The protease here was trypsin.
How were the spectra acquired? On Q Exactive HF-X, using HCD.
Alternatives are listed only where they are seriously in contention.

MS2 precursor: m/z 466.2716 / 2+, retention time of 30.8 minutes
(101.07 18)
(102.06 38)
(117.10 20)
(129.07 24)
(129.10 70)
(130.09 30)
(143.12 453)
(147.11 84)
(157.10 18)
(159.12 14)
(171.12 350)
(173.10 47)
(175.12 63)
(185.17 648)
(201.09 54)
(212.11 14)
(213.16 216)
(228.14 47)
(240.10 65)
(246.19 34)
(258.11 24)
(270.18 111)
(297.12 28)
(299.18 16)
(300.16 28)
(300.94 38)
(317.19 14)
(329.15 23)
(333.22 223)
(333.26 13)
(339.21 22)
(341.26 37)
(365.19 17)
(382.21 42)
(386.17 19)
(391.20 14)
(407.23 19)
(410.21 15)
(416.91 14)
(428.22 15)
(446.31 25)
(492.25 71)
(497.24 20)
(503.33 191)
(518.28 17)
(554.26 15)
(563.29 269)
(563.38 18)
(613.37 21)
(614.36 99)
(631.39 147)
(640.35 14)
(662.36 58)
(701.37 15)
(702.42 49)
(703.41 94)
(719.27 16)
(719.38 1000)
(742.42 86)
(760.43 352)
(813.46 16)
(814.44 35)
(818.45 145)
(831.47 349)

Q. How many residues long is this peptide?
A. Length: 9 residues.

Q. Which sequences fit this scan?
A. IVGVATSER (prob. 99%)

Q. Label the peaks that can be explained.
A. y1 175.12 | y3 391.20 | y4 492.25 | y5 563.29 | y6 662.36 | y7 719.38 | y8 818.45 | b2 213.16 | b3 270.18 | y7-H2O 701.37 | a2 185.17 | internal VG-CO 129.10 | internal VG 157.10 | internal AT 173.10 | internal GVA 228.14 | immonium E 102.06
Likely co-fragmented peptide: VAEQGISVK/2 at m/z 465.77, with y1 147.11 | b2 171.12 | y2 246.19 | b3 300.16 | y3 333.22 | y4 446.31 | y5 503.33 | y6 631.39 | y7 760.43 | y8 831.47